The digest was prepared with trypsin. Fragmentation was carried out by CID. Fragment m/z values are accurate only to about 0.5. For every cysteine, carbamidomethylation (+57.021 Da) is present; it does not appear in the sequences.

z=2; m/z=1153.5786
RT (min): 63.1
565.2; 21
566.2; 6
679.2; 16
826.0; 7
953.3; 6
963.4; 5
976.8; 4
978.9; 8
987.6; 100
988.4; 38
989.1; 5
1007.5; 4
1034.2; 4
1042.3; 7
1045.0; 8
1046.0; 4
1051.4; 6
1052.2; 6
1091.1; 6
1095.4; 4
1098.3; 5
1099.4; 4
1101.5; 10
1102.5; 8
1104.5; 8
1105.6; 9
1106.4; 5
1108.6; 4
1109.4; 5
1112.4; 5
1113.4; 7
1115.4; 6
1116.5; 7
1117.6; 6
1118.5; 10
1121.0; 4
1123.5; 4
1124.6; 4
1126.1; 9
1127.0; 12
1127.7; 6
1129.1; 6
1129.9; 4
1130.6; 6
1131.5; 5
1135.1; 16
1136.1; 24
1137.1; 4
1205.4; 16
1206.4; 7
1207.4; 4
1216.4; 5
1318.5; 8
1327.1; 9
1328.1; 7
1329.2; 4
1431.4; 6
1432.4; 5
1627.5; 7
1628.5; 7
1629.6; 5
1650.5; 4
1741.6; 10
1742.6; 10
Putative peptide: GFQPGPYQLLGGGANAVNPGYTK (confidence 0.90)
Formula: C105H156N28O31; Error: -2.8 ppm; Share of listed intensity explained: 37%; Cleavages seen: 7 of 22; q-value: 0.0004
Peak identities:
y5 565.2
y6 679.2
y9 963.4
y20^2+ 987.6
y21^2+ 1051.4
b10 1101.5
b10 isotope 1102.5
y13 1205.4
y13 isotope 1206.4
y14 1318.5
b18 1741.6
b18 isotope 1742.6